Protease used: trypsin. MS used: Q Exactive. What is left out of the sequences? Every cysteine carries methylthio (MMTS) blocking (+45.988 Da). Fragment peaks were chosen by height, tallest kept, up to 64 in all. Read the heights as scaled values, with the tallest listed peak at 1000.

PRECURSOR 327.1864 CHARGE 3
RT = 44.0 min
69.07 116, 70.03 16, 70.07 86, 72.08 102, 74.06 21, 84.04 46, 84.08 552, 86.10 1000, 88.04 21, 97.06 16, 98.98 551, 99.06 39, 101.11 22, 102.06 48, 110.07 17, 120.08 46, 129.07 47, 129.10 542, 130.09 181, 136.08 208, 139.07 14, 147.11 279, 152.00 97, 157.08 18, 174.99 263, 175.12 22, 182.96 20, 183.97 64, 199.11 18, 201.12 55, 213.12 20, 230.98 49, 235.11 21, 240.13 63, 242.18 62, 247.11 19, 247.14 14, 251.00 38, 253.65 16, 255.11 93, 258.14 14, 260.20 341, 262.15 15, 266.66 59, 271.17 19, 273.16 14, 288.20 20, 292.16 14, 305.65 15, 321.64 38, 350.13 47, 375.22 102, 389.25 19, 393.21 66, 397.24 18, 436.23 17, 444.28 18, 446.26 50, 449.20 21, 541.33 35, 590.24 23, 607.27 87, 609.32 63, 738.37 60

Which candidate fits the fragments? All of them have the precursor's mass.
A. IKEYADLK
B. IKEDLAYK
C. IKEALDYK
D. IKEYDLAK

A
Series b and y, matched ions: 8 for A, 5 for B, 5 for C and 6 for D.

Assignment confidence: very strong
Peak assignments: y1^2+ (74.06); imm E-H2O (84.04); imm K-NH3 (84.08); imm L/I (86.10); imm D (88.04); imm K (101.11); imm E (102.06); y1-H2O (129.10); y1-NH3 (130.09); imm Y (136.08); y1 (147.11); b2 (242.18); y2 (260.20); int YAD (350.13); y3 (375.22); y4 (446.26); y5 (609.32); y6 (738.37)